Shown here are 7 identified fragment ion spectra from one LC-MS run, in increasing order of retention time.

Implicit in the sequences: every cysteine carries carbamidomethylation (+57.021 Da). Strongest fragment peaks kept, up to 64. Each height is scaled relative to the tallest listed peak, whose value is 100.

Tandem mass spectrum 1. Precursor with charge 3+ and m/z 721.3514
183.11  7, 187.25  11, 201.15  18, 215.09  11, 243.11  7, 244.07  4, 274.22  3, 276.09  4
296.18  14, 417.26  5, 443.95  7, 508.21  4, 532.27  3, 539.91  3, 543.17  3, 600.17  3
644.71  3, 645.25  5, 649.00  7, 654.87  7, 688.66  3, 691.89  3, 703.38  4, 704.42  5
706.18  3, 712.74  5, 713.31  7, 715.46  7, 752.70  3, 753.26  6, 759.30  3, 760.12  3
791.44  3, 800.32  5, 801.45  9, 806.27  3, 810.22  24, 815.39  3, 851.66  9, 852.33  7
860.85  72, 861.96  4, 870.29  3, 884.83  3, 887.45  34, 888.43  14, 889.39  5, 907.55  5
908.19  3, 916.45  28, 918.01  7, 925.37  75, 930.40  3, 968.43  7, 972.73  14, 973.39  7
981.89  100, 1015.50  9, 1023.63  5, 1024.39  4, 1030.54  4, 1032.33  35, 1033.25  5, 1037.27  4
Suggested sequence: VTLETNTDCLKPEEDRNK
Confidence in the match: 99%
Close rivals: nothing close
PTMs: only the fixed ones
Molecular formula: C88H148N26O35S
Error: +0.1 ppm
Cleavages seen: 10 of 17
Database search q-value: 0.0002
Stretches of unproven order: N6-T7, D8-L10, P12-E14, R16-K18
Peak annotations: 183.11 -> b(2)-H2O, 201.15 -> b(2), 296.18 -> b(3)-H2O, 417.26 -> y(3), 532.27 -> y(4), 759.30 -> b(7), 810.22 -> y(13)^2, 851.66 -> y(14)-H2O^2, 860.85 -> y(14)^2, 887.45 -> y(7), 888.43 -> y(7) 13C, 925.37 -> y(15)^2, 972.73 -> y(16)-H2O^2, 981.89 -> y(16)^2, 1015.50 -> y(8), 1032.33 -> y(17)^2

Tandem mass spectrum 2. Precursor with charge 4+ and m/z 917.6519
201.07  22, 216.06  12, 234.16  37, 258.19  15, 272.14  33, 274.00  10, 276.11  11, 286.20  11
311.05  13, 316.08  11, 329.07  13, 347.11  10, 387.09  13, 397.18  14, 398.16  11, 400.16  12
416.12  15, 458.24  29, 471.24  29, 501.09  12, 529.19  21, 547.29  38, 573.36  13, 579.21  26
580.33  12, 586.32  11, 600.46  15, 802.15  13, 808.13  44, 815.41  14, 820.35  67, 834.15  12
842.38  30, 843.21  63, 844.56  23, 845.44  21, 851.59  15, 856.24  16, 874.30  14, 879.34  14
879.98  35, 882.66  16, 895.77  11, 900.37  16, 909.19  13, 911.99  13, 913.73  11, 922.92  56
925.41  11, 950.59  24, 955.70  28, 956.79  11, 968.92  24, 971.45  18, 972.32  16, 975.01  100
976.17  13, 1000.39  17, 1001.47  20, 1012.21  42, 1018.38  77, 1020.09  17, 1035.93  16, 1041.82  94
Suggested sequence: AAESGMAEGVESQPTWHSEPGGNAGTEGQHVTEDSK
Confidence in the match: 90%
Close rivals: nothing close
PTMs: none
Molecular formula: C150H227N45O61S
Error: +0.6 ppm
Cleavages seen: 12 of 35
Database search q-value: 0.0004
Stretches of unproven order: A1-E3, S4-G5, A7-G9, V10-Q13, P14-H17, S18-E19, G21-E27, G28-Q29, H30-V31, T32-D34, S35-K36
Peak annotations: 234.16 -> y(2), 272.14 -> b(3), 416.12 -> b(5), 529.19 -> b(6)-H2O, 547.29 -> b(6), 579.21 -> y(5), 580.33 -> y(5) 13C, 808.13 -> y(23)^3, 815.41 -> y(7), 842.38 -> y(17)^2, 925.41 -> y(8)-H2O, 950.59 -> y(19)^2, 955.70 -> y(27)^3, 1000.39 -> y(9), 1041.82 -> b(20)^2

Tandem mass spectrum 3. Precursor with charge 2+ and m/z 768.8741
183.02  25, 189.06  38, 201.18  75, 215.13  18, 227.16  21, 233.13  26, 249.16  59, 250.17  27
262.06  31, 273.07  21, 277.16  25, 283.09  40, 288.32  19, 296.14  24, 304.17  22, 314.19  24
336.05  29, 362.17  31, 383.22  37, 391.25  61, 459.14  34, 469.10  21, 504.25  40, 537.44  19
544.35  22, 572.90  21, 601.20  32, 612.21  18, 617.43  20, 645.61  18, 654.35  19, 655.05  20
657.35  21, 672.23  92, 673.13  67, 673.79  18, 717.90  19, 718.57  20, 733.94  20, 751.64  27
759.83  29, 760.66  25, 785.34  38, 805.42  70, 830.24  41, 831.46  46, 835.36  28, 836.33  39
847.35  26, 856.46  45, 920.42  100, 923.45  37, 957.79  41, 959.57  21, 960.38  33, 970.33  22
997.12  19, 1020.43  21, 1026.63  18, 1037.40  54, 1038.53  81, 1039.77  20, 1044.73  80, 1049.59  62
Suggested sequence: EALSSEDSTLLESR
Confidence in the match: 99%
Close rivals: nothing close
PTMs: none
Molecular formula: C62H105N17O28
Error: +1.4 ppm
Cleavages seen: 8 of 13
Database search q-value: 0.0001
Stretches of unproven order: E1-A2, E6-D7, T9-L10, S13-R14
Peak annotations: 183.02 -> b(2)-H2O, 201.18 -> b(2), 262.06 -> y(2), 296.14 -> b(3)-H2O, 314.19 -> b(3), 383.22 -> b(4)-H2O, 391.25 -> y(3), 504.25 -> y(4), 617.43 -> y(5) or b(6), 718.57 -> y(6), 759.83 -> prec-H2O^2, 805.42 -> y(7), 920.42 -> y(8) or b(9), 1049.59 -> y(9)

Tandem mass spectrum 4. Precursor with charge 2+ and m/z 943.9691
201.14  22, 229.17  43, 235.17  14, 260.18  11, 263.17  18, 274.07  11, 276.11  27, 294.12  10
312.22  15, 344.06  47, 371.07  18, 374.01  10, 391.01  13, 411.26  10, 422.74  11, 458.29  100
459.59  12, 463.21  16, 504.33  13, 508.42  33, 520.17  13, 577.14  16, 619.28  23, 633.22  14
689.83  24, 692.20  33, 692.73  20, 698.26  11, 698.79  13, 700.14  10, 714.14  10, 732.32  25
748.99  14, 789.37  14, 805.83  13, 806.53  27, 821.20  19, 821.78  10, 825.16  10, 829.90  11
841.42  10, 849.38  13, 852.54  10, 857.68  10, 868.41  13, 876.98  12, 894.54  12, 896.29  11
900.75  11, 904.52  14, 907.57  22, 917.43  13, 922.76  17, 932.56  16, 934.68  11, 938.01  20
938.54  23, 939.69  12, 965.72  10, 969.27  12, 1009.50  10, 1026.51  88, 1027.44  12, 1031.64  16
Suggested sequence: VEDFQIEGYNPHPTIK
Confidence in the match: 99%
Close rivals: nothing close
PTMs: none
Molecular formula: C86H127N21O27
Error: +1.4 ppm
Cleavages seen: 10 of 15
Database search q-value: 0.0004
Stretches of unproven order: F4-Q5, G8-Y9, P11-H12, P13-T14, I15-K16
Peak annotations: 201.14 -> a(2), 229.17 -> b(2), 260.18 -> y(2), 344.06 -> b(3), 458.29 -> y(4), 463.21 -> a(4), 619.28 -> b(5), 692.20 -> y(6), 732.32 -> b(6), 806.53 -> y(7), 894.54 -> y(15)^2, 1026.51 -> y(9), 1027.44 -> y(9) 13C

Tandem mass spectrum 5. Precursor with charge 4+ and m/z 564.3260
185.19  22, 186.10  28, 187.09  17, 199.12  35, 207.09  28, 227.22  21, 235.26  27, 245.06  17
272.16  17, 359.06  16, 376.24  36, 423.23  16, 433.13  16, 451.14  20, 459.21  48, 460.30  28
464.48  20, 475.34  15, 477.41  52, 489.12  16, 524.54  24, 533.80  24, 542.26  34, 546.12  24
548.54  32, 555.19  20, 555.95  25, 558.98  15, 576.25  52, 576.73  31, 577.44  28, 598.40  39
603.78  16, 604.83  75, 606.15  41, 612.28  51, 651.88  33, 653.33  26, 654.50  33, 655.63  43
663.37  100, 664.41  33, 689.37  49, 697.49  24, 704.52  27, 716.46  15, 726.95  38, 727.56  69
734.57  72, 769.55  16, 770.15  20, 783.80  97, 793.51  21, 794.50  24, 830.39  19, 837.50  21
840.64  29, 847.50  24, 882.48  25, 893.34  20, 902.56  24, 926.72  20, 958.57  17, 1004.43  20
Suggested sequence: RPPPPNSVIHLPFIIVNTSR
Confidence in the match: 90%
Close rivals: nothing close
PTMs: none
Molecular formula: C104H168N30O26
Error: +0.1 ppm
Cleavages seen: 9 of 19
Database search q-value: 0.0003
Stretches of unproven order: R1-V8, N17-R20
Peak annotations: 423.23 -> b(8)^2, 433.13 -> y(11)^3, 475.34 -> y(8)^2, 477.41 -> y(4), 548.54 -> b(10)^2, 576.25 -> y(5), 604.83 -> b(11)^2, 653.33 -> b(12)^2, 689.37 -> y(6), 726.95 -> b(13)^2, 783.80 -> b(14)^2, 958.57 -> b(9)

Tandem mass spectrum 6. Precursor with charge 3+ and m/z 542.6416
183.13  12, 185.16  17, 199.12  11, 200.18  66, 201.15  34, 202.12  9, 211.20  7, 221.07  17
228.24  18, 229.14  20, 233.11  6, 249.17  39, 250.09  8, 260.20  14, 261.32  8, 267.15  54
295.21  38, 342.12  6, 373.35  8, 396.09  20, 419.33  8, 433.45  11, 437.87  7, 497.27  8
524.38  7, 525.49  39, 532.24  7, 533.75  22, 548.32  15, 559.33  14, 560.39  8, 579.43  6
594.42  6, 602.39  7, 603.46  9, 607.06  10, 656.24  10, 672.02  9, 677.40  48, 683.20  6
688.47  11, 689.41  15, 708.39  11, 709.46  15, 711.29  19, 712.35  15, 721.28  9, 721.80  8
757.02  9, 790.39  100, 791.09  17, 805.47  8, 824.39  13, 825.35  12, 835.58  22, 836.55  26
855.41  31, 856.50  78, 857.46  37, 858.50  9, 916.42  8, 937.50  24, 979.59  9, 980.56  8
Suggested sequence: ALLPLALEGTDVGQTK
Confidence in the match: 90%
Close rivals: nothing close
PTMs: none
Molecular formula: C72H124N18O24
Error: -0.4 ppm
Cleavages seen: 6 of 15
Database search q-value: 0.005
Stretches of unproven order: A1-L2, L3-A6, L7-E8, G9-T10, G13-K16
Peak annotations: 185.16 -> b(2), 433.45 -> y(4), 524.38 -> y(10)^2, 532.24 -> y(5), 579.43 -> b(6), 721.28 -> y(14)^2, 805.47 -> y(8), 916.42 -> y(9)-H2O, 979.59 -> b(10)

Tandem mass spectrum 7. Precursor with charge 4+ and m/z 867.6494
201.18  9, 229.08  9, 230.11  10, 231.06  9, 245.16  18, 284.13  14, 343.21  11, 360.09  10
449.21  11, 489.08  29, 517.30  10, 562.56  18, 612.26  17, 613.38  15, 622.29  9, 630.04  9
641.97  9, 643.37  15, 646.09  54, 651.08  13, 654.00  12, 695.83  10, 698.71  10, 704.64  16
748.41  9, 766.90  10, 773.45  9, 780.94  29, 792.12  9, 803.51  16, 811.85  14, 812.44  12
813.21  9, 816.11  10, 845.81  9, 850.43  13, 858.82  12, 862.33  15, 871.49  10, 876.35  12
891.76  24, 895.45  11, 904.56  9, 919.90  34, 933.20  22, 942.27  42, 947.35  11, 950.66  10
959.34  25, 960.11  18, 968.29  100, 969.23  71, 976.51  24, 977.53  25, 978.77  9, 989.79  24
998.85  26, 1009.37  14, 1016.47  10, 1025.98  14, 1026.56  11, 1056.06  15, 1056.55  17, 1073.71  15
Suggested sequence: GNDETIGFEDILNDPSQSELMGEPHVMVEHK
Confidence in the match: 90%
Close rivals: nothing close
PTMs: none
Molecular formula: C147H227N39O54S2
Error: +0.8 ppm
Cleavages seen: 6 of 30
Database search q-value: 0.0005
Stretches of unproven order: G1-T5, I6-D14, S16-E23, P24-V26, M27-E29, H30-K31
Peak annotations: 284.13 -> y(2), 517.30 -> b(5), 612.26 -> b(6)-H2O, 643.37 -> y(5), 646.09 -> y(17)^3, 816.11 -> b(15)^2, 919.90 -> y(16)^2, 968.29 -> y(17)^2, 976.51 -> y(8)

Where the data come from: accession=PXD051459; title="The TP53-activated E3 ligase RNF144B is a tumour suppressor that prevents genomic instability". The sample comes from Mus musculus. The study asks which proteins the TP53 target E3 ubiquitin ligase RNF144B controls during suppression of transformation. Oncogene-expressing (E1A and HRas G12V) mouse embryonic fibroblasts carrying a control shRNA against Renilla luciferase or an shRNA against Rnf144b were compared by label-free steady-state proteomics in three biological replicates each. Sample details: material: oncogene-expressing (E1A, HRas G12V) mouse embryonic fibroblasts; genotype: control shRNA (Renilla); medium: DMEM with 10% FBS. Proteins were cut into peptides with trypsin. The spectra come from Orbitrap Eclipse, and fragmentation was by HCD. MS2 resolution: low (0.5 m/z tolerance).